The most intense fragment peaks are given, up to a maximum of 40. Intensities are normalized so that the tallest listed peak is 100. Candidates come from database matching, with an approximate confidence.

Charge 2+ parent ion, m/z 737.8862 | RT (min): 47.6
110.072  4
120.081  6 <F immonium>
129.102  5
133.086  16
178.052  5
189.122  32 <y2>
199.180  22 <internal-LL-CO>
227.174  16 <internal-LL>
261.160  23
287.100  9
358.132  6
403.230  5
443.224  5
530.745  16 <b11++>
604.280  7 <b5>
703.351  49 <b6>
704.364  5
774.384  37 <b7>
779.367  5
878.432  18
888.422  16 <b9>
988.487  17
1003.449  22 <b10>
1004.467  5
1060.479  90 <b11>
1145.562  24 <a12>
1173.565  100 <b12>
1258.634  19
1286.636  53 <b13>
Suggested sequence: RFDNAVAGGN(deam)GLLLG, 0.98
Molecular formula: C64H103N19O21
Calculated monoisotopic mass: 1473.7576 Da
Mass error: +0.2 ppm
Explained intensity: 77%
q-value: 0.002
Species: Amycolatopsis mediterranei
Neutral mass: 1473.758 Da
Order not fixed by the main ion series: R1-A5, L14-G15

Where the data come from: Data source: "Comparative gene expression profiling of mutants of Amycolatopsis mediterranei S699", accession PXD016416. The sample under study is from Amycolatopsis mediterranei S699. Sample details: material: cells. Digestion: trypsin. Acquired on Q Exactive.